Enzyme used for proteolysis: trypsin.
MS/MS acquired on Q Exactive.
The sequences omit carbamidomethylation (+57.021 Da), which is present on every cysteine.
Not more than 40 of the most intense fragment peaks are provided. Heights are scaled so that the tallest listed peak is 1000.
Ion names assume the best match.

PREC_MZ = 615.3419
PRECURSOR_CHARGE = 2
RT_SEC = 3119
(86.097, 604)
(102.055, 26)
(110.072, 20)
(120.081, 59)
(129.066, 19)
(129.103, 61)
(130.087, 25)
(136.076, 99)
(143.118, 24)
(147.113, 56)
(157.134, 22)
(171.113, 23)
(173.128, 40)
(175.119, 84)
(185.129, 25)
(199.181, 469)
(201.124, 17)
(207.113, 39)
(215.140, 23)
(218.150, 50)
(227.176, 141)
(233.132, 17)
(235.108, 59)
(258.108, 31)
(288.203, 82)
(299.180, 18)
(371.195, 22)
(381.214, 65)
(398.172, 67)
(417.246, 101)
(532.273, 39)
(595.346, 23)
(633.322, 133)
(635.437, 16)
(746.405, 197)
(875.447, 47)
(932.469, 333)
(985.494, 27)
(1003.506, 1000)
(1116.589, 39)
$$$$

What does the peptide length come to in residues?
Number of residues: 11.

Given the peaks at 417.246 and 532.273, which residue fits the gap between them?
That is a gap of 115.027, so it matches aspartate (D) (residue mass 115.027).

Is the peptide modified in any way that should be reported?
Modifications to report: none.

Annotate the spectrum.
1003.506 = y9, 86.097 = imm(L/I), 199.181 = a2, 932.469 = y8, 746.405 = y6, 227.176 = b2, 633.322 = y5, 417.246 = y3, 175.119 = y1, 288.203 = y2, 875.447 = y7, 1116.589 = y10, 532.273 = y4, 258.108 = int(AGE), 985.494 = y9-H2O, 102.055 = imm(E), 185.129 = int(IA), 215.140 = int(LT), 371.195 = int(IAGE), 157.134 = int(IA-CO), 129.066 = int(AG)

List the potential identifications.
LIAGELTDELR 0.99

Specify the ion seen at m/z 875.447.
Ion: y7. m/z: 875.447. Corresponds to the last 7 residues (ELTDELR), charge 1+.